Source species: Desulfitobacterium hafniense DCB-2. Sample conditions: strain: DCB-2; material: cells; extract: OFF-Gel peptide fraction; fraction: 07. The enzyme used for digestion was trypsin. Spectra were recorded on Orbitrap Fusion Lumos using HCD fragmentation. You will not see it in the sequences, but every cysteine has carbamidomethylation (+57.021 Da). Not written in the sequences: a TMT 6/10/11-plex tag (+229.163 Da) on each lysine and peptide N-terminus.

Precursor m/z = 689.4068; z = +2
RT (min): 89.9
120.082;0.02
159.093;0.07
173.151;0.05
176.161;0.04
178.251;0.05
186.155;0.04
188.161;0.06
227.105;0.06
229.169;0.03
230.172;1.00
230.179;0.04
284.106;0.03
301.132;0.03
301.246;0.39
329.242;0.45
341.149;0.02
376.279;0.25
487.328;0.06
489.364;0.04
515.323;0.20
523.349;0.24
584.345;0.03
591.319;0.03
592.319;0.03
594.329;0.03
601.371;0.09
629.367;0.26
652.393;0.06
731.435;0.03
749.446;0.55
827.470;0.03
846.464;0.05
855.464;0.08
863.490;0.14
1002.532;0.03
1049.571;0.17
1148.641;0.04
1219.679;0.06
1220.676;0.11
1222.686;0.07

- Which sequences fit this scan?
  VWNPEFK
Match probability: 99%

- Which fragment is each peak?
  Imm-F = 120.082, Imm-W = 159.093, internal PE = 227.105, intact tag = 230.172, internal WN = 301.132, a1 = 301.246, b1 = 329.242, internal NPE = 341.149, y1 = 376.279, a2 = 487.328, b2 = 515.323, y2 = 523.349, a3 = 601.371, b3 = 629.367, y3 = 652.393, y4-H2O = 731.435, y4 = 749.446, a5 = 827.470, y5-NH3 = 846.464, b5 = 855.464, y5 = 863.490, b6 = 1002.532, y6 = 1049.571